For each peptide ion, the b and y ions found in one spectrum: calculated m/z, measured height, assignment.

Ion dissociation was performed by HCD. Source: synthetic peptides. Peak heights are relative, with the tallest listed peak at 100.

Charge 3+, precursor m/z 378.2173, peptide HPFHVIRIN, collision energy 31
133.061 / 31 [y1]
235.119 / 35 [b2]
260.127 / 18 [b4 2+]
376.232 / 50 [y6 2+]
382.187 / 58 [b3]
402.246 / 20 [y3]
498.293 / 49 [y8 2+]
515.330 / 100 [y4]
519.246 / 29 [b4]
614.398 / 89 [y5]
751.457 / 37 [y6]
898.526 / 12 [y7]

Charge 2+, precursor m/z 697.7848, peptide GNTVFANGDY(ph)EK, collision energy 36
147.113 / 13 [y1]
172.072 / 52 [b2]
273.119 / 80 [b3]
276.155 / 8 [y2]
372.188 / 6 [b4]
519.185 / 51 [y3]
634.212 / 16 [y4]
691.233 / 66 [y5]
805.276 / 55 [y6]
876.313 / 61 [y7]
1023.382 / 100 [y8]
1122.450 / 14 [y9]
1223.498 / 3 [y10]

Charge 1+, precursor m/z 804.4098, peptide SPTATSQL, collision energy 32
185.092 / 45 [b2]
260.160 / 31 [y2]
286.140 / 51 [b3]
347.193 / 19 [y3]
357.177 / 81 [b4]
448.240 / 18 [y4]
458.225 / 100 [b5]
519.277 / 9 [y5]
545.257 / 18 [b6]
673.315 / 25 [b7]
717.378 / 12 [y7]

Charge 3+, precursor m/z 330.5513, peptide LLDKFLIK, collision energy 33
147.113 / 100 [y1]
227.175 / 7 [b2]
260.197 / 56 [y2]
324.726 / 5 [y5 2+]
373.281 / 29 [y3]
382.239 / 7 [y6 2+]
438.781 / 3 [y7 2+]
470.297 / 8 [b4]
520.349 / 44 [y4]
617.366 / 32 [b5]
648.444 / 22 [y5]
763.471 / 30 [y6]

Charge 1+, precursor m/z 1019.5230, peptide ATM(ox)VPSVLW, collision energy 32
205.097 / 13 [y1]
318.181 / 25 [y2]
320.127 / 100 [b3]
419.196 / 56 [b4]
601.334 / 93 [y5]
603.281 / 14 [b6]
702.349 / 21 [b7]
815.433 / 12 [b8]

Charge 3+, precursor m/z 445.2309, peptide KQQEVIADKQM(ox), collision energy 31
166.053 / 3 [y1]
257.161 / 6 [b2]
257.635 / 6 [b4 2+]
294.112 / 17 [y2]
304.639 / 4 [y5 2+]
307.169 / 3 [b5 2+]
361.181 / 5 [y6 2+]
385.219 / 10 [b3]
422.207 / 19 [y3]
514.262 / 67 [b4]
537.234 / 45 [y4]
584.820 / 3 [b10 2+]
608.271 / 100 [y5]
613.330 / 84 [b5]
721.355 / 28 [y6]
726.414 / 10 [b6]

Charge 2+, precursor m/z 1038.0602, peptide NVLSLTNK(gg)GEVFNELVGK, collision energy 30
147.113 / 10 [y1]
204.134 / 68 [y2]
214.119 / 100 [b2]
303.203 / 48 [y3]
327.203 / 53 [b3]
414.235 / 29 [b4]
416.287 / 28 [y4]
527.319 / 10 [b5]
545.329 / 15 [y5]
628.366 / 12 [b6]
659.372 / 26 [y6]
667.359 / 7 [y11 2+]
724.381 / 15 [y12 2+]
742.409 / 5 [b7]
774.904 / 14 [y13 2+]
806.441 / 44 [y7]
830.420 / 10 [b14 2+]
831.446 / 6 [y14 2+]
874.963 / 22 [y15 2+]
905.509 / 28 [y8]
931.505 / 22 [y16 2+]
981.039 / 20 [y17 2+]
984.547 / 21 [b8]
1091.573 / 93 [y10]
1170.611 / 6 [b10]
1269.680 / 10 [b11]
1333.711 / 19 [y11]
1447.754 / 33 [y12]
1548.802 / 40 [y13]
1661.886 / 10 [y14]
1748.918 / 18 [y15]